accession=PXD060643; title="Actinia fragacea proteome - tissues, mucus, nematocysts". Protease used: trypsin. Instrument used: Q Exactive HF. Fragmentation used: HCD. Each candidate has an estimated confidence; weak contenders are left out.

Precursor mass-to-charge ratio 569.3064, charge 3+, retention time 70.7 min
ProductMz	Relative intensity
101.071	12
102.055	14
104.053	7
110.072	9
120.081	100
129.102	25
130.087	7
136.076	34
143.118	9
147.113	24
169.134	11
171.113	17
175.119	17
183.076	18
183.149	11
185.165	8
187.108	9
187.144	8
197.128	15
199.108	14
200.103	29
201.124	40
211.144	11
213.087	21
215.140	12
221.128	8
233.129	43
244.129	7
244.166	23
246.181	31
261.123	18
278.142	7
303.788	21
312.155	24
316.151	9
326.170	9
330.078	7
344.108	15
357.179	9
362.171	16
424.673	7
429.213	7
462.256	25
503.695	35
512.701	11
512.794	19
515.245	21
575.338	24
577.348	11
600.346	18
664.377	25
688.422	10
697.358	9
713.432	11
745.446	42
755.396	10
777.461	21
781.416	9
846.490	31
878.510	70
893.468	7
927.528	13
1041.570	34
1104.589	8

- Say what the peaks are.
  y(1) = 147.113, y(2) = 246.181, y(4) = 462.256, y(5) = 575.338, y(6) = 688.422, y(7) = 745.446, y(8) = 846.490, b(2) = 200.103, b(5) = 515.245, y(1)-H2O = 129.102, y(1)-NH3 = 130.087, b(2)-NH3 = 183.076, internal SDL = 316.151, internal DLP = 326.170, Q immonium = 101.071, F immonium = 120.081

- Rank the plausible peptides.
  AQSDLPTFTGLITDVK
Chance of being right: 0.99
Lower-ranked matches: n/a